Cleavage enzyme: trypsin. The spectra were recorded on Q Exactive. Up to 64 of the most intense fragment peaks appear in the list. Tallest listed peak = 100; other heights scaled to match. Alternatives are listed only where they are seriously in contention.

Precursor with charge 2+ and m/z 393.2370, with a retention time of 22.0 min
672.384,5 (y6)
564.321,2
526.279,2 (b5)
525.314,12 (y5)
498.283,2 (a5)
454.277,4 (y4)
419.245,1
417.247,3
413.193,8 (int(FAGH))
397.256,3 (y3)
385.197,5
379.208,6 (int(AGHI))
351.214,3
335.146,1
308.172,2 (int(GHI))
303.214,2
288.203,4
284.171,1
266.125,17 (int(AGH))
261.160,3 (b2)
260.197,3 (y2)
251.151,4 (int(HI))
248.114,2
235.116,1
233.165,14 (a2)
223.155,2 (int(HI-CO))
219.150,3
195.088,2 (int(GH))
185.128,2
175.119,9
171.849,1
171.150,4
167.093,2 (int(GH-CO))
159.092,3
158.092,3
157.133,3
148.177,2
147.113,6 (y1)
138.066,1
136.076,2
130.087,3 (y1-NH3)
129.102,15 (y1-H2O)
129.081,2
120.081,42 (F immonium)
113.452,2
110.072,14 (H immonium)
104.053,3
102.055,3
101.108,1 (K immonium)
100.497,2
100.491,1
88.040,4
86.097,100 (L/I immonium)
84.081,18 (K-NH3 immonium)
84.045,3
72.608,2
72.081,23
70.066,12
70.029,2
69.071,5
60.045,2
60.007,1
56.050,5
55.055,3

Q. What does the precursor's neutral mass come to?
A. Multiplying (m/z − 1.00728) by 2 gives a neutral mass of 784.459 Da.

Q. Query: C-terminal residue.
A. Lysine, K.

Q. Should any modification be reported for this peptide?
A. No, none.

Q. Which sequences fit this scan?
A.
* IFAGHIK, 99%